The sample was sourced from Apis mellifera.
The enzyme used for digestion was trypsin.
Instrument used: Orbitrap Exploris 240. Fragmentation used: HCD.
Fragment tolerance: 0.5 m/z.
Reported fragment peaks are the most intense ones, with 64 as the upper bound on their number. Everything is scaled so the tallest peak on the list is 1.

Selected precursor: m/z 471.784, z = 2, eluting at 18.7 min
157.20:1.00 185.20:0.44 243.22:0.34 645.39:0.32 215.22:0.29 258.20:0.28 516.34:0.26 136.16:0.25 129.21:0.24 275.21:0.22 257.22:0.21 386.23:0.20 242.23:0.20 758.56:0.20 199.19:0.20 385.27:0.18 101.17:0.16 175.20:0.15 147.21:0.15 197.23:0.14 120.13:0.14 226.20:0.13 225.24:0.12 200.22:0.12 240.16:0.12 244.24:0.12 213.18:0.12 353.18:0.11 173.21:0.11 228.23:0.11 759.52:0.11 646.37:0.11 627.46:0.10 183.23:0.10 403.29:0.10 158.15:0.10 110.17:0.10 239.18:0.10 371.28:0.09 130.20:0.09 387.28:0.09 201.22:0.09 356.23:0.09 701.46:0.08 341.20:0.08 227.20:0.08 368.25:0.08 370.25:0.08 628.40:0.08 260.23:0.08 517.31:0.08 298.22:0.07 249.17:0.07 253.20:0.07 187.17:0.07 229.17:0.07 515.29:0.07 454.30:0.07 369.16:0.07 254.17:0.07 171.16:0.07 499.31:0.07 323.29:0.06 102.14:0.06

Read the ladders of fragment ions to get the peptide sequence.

With m/z 471.784 and charge 2+, the precursor has a neutral mass of 941.553 Da.

y series, read from the C-terminus, starting from water plus a proton (19.018):
y1 147.21: +128.19 = K/Q
y2 275.21: +128.00 = K/Q
y3 403.29: +128.08 = K/Q
y4 516.34: +113.05 = L/I
y5 645.39: +129.05 = E
y6 758.56: +113.17 = L/I
From the last y ion up to MH+: 184.00 = a gap (could be A + L/I, or P + S, in either order)

Series: b; read from: N-terminus; start: a proton (1.007):
b2 185.20: +184.19 = a gap (could be A + L/I, or P + S, in either order)
b3 298.22: +113.02 = L/I

That gives {184.19}LEL(K/Q)(K/Q)(K/Q); these steps do not settle the rest. Each L may be isoleucine.

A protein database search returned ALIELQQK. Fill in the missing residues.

AL weighs 184.121, for the gap of 184.19.
Calculated mass 941.555 Da; observed 941.553 Da.

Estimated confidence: 0.95
Ions assigned:
y1 147.21
a2 157.20
b2 185.20
y2-H2O 257.22
y2-NH3 258.20
y2 275.21
b3 298.22
y5++ 323.29
y3-H2O 385.27
y3-NH3 386.23
y3 403.29
y4-NH3 499.31
y4 516.34
y4 13C 517.31
y5 645.39
y5 13C 646.37
y6 758.56
y6 13C 759.52